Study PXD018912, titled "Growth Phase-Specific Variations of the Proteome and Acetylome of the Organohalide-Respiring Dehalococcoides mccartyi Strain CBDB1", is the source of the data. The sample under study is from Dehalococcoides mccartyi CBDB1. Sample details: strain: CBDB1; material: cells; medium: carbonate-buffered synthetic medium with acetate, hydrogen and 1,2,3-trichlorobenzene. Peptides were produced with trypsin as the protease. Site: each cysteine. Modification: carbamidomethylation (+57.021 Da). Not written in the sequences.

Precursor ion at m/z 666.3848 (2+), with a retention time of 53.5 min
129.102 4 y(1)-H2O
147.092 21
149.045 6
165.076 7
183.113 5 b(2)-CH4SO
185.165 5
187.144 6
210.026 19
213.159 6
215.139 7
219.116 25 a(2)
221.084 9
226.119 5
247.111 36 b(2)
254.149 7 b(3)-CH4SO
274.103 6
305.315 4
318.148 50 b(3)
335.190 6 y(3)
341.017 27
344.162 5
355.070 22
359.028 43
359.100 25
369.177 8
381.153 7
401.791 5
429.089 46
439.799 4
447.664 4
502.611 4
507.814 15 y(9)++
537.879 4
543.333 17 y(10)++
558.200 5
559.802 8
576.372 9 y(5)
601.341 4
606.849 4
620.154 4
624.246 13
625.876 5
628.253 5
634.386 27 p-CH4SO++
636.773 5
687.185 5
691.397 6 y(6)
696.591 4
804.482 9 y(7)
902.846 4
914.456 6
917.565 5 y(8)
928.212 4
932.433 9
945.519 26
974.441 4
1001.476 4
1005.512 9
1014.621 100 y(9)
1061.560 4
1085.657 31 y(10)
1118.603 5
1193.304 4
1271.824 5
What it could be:
#1 M[Oxidation]VAPIIDKLSTK | firm
PTMs: oxidation on M1
Elemental formula: C59H106N14O18S
Precursor error: +1.5 ppm
Matched intensity: 44%
Bond coverage: 7 of 11
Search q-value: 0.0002
Taxon: Dehalococcoides mccartyi
Neutral mass: 1330.755 Da
Order taken from the database: M1-V2, K8-L9, S10-K12